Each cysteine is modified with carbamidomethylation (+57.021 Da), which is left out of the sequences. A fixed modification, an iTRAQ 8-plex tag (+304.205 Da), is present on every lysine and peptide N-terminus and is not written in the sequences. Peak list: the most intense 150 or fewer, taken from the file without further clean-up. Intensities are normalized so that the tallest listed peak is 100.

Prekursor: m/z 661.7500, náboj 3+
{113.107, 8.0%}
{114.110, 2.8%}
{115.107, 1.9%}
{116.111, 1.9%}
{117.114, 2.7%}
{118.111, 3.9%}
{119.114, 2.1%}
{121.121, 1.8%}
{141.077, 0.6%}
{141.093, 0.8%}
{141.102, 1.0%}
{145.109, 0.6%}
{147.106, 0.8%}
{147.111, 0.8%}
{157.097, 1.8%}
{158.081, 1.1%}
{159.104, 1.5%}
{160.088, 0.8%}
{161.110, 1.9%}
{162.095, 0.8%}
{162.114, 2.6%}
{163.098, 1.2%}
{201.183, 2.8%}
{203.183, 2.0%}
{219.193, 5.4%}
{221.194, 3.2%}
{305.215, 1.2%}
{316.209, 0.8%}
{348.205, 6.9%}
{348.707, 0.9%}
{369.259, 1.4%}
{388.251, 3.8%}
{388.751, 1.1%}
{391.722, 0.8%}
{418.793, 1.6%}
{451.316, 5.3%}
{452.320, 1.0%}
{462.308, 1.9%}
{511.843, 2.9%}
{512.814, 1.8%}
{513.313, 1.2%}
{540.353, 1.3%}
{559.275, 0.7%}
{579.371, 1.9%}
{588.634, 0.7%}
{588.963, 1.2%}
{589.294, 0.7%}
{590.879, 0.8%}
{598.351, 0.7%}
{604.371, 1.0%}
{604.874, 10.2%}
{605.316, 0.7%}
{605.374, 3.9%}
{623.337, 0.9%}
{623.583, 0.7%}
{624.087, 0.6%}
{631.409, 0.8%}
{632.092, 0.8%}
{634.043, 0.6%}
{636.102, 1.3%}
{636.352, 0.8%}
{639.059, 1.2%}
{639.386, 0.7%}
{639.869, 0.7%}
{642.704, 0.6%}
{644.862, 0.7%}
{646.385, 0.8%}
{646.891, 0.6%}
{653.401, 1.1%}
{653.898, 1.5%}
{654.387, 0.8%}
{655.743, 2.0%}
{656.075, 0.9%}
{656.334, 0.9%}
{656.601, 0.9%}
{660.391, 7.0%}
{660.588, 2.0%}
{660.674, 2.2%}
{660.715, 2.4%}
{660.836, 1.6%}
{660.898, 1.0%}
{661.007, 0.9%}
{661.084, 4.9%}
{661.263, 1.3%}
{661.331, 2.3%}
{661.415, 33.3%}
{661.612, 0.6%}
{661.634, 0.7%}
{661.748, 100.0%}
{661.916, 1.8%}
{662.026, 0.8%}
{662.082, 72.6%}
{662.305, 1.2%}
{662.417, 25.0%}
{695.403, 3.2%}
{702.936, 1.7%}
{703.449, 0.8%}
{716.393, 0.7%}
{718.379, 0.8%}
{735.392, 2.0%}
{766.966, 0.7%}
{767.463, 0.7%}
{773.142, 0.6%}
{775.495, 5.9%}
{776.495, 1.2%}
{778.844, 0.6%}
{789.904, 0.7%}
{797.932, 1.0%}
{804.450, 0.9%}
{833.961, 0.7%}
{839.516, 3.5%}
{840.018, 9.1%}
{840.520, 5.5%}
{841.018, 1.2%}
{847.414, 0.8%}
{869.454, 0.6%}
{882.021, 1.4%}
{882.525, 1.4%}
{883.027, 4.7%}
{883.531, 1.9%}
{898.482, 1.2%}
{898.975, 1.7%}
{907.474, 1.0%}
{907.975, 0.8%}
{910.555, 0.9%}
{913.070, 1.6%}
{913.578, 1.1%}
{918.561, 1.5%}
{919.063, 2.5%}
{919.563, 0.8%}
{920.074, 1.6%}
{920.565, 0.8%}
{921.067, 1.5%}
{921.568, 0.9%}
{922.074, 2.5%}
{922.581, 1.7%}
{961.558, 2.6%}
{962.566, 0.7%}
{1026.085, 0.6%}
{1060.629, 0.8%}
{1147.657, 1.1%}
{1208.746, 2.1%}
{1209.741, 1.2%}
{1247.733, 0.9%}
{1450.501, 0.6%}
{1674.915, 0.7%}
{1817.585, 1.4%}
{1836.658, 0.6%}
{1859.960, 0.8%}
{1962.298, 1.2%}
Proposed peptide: KVSVGEPVQK 99%
Modified residues: only the fixed ones; Precursor error: -0.5 ppm; Bonds covered: 9 of 9
Peak assignments: y1 451.316; y2 579.371; y4 775.495; y4++ 388.251; y6 961.558; y7 1060.629; y8 1147.657; b1++ 369.259; b2++ 418.793; b3++ 462.308; b4++ 511.843; b5++ 540.353; b6 1208.746; b6++ 604.874; b7++ 653.401; b8++ 702.936; b9++ 766.966; prec-H2O+++ 655.743; prec+++ 661.748; intact tag 305.215; tag reporter 113.107; tag reporter 114.110; tag reporter 115.107; tag reporter 116.111; tag reporter 117.114; tag reporter 118.111; tag reporter 119.114; tag reporter 121.121; y4++ 13C 388.751; y1 13C 452.320; b6++ 13C 605.374; b7++ 13C 653.898; prec-H2O+++ 13C 656.075; prec+++ 13C 662.082; prec+++ 13C2 662.417; b8++ 13C 703.449; b9++ 13C 767.463; y4 13C 776.495; y6 13C 962.566; b6 13C 1209.741

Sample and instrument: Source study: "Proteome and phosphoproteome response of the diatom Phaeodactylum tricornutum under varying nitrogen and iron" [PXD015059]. The sample was sourced from Phaeodactylum tricornutum. The sample: material: cells; fraction: fraction 3. The spectra were recorded on LTQ Orbitrap Velos.